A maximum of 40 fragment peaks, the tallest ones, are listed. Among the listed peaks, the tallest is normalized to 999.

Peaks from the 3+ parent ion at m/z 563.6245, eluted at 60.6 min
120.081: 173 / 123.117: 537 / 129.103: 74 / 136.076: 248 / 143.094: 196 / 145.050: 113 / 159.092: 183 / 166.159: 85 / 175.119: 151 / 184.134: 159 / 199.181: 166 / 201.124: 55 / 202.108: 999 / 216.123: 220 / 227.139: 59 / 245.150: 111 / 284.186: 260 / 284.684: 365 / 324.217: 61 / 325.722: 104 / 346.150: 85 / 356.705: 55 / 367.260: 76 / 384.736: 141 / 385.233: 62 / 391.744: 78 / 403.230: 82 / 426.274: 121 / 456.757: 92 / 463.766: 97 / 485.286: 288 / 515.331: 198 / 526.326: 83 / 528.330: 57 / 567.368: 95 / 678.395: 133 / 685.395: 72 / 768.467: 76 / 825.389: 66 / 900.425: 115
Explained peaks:
y1 +R: 175.119
y5: 515.331
y6 +Y: 678.395
b7: 825.389
a2: 199.181
Imm-Y: 136.076
Imm-W: 159.092
Putative peptide: IIDHSC(+57.02)VWYGAVIR [90%]
PTMs: carbamidomethylation on C6; Chemical formula: C77H117N21O20S; Calculated mass: 1687.8504 Da; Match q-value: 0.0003; Precursor neutral mass: 1687.852 Da; Residues the ladder does not order: I1-V7, G10-I13

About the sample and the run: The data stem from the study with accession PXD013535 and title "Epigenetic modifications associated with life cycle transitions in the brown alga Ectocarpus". Organism(s): Ectocarpus siliculosus. Sample details: strain: Ec32; material: histones from isolated nuclei; extract: acid-extracted histones, SDS-PAGE gel band, protease digest. Digestion protease: trypsin. Instrument used: Q Exactive HF-X. Fragmentation used: HCD.